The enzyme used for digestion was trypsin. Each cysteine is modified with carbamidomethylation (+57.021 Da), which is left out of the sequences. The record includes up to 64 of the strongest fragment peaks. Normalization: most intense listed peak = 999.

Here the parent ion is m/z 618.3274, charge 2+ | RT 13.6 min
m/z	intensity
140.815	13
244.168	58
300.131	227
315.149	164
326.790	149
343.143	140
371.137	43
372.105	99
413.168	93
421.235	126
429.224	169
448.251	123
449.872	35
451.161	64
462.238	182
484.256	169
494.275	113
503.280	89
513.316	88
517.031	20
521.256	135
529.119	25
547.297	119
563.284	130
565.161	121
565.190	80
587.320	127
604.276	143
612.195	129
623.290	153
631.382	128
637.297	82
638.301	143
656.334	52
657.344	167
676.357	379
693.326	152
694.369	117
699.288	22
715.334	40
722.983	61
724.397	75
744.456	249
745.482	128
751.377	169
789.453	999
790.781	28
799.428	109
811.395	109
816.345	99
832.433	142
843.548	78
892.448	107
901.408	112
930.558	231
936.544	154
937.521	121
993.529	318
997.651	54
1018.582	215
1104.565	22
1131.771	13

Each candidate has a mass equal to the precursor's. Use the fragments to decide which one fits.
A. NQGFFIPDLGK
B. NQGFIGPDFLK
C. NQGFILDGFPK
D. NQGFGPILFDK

Pick C, NQGFILDGFPK.

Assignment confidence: 99%
What each peak is: 789.45 y7, 676.36 y6, 993.53 y9, 300.13 b3, 563.28 y5, 448.25 y4, 244.17 y2, 656.33 b6-NH3, 1104.57 y10-NH3